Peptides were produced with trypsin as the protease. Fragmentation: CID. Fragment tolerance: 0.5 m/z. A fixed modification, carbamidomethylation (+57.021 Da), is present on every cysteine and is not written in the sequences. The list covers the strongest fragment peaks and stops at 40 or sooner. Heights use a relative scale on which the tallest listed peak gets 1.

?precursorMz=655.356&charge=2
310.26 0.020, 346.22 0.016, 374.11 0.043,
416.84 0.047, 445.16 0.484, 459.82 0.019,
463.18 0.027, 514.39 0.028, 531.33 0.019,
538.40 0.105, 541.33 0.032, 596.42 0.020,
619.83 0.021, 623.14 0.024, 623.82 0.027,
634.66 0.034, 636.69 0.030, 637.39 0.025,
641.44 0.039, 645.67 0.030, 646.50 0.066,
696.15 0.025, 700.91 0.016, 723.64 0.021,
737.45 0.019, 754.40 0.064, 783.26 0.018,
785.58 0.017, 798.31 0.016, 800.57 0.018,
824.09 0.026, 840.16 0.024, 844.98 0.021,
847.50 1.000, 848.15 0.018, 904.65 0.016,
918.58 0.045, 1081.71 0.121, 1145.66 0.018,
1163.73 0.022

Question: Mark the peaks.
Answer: y2 +YK (310.26) | y4 +DL (538.40) | y7 +PVI (847.50) | y8 +A (918.58) | y9 +Y (1081.71) | y9^2 (541.33) | b4 (463.18) | b3-H2O (374.11) | b4-H2O (445.16) | b6-H2O (641.44) | b7-H2O (754.40) | b10-H2O (1145.66) | prec-H2O^2 (646.50)

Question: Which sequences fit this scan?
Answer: EVYAPVIDLYK (firm)